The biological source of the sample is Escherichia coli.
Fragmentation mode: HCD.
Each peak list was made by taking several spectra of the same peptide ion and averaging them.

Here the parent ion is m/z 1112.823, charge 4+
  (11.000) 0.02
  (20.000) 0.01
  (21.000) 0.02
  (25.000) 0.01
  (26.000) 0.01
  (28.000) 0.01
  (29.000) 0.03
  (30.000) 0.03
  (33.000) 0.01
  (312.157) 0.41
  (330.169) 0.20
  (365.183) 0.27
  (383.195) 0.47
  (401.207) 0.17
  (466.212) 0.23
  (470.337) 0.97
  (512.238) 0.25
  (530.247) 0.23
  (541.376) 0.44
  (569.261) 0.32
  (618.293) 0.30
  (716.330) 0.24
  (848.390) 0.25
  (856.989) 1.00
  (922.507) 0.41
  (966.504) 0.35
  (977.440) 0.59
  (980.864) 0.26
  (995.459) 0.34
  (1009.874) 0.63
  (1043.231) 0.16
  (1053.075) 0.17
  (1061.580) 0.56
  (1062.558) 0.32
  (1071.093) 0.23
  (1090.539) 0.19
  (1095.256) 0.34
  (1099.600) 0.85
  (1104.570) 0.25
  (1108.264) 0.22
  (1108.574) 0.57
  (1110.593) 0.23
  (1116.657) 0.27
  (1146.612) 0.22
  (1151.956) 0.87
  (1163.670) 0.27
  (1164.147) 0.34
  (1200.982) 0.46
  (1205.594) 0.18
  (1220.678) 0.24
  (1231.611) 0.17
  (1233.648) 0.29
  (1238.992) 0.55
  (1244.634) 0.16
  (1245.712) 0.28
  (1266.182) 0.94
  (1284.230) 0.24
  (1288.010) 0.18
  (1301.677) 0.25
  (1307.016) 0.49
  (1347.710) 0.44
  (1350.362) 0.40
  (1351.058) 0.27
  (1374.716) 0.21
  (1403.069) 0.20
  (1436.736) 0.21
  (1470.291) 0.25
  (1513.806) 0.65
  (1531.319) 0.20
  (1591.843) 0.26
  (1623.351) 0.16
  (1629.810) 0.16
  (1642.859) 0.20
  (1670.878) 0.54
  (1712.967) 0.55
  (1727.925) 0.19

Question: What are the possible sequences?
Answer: ELSAEGFNFIGTGVSGGEEGALKGPSIMPGGQKEAYELVAPILK
Assignment confidence: confident

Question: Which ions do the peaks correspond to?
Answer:
856.989: y16 2+
470.337: y4
1151.956: y35 3+
1099.600: y21 2+
1513.806: y30 2+
977.440: b9-H2O
1061.580: y32 3+
1238.992: y37 3+
1712.967: y16
1670.878: y34 2+
1307.016: y39 3+
383.195: b4-H2O
1200.982: y36 3+
541.376: y5
922.507: y17 2+
312.157: b3-H2O
995.459: b9
1095.256: y33 3+
1062.558: y20-NH3 2+
569.261: b6-H2O
1245.712: y11
1116.657: y10
1163.670: y22 2+
1591.843: y32 2+
1470.291: y29 2+
512.238: b5-H2O
848.390: b8
716.330: b7-H2O
1284.230: y25 2+
466.212: int GFNF
530.247: b5
1071.093: y20 2+
330.169: b3
1090.539: b10-H2O
1288.010: y38 3+
401.207: b4

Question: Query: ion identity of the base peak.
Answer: For m/z 856.989, the assignment is y16 2+: the last 16 residues (PGGQKEAYELVAPILK), charge 2+.

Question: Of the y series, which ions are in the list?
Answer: y4, y5, y10, y11, y16, y17, y20, y21, y22, y25, y29, y30, y32, y33, y34, y35, y36, y37, y38 and y39.

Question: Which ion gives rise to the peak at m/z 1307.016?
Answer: Assignment for m/z 1307.016: y39 3+, i.e. the last 39 residues (GFNFIGTGVSGGEEGALKGPSIMPGGQKEAYELVAPILK), charge 3+.